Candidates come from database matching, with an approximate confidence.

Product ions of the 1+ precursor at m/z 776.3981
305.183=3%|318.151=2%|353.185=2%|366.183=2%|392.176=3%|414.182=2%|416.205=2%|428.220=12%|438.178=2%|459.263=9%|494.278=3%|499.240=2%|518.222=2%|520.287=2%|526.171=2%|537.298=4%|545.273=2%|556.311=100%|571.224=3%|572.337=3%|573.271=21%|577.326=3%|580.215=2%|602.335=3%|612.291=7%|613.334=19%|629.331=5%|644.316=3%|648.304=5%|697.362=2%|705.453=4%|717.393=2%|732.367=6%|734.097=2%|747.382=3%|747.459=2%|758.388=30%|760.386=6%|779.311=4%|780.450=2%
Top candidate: YGPPGTGK 0.99
Elemental formula: C35H53N9O11 | Monoisotopic mass: 775.3865 Da | Bond coverage: 5 of 7 | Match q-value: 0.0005 | Order taken from the database: P4-G5, G7-K8
Peak identities: 305.183 y3, 459.263 y5, 556.311 y6, 613.334 y7, 318.151 b3, 573.271 b6, 612.291 b7-18, 545.273 a6, 758.388 precursor-18, 353.185 internal PPGT

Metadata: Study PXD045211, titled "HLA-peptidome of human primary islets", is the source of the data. The sample analysed here came from Homo sapiens. Conditions of this sample: material: pancreatic islets; clinical group: non-diabetic donor; treatment: none (untreated); extract: HLA class I-bound peptides (W6/32 immunoprecipitation). No protease step here; the peptides were measured undigested. Note that the instrument was timsTOF SCP.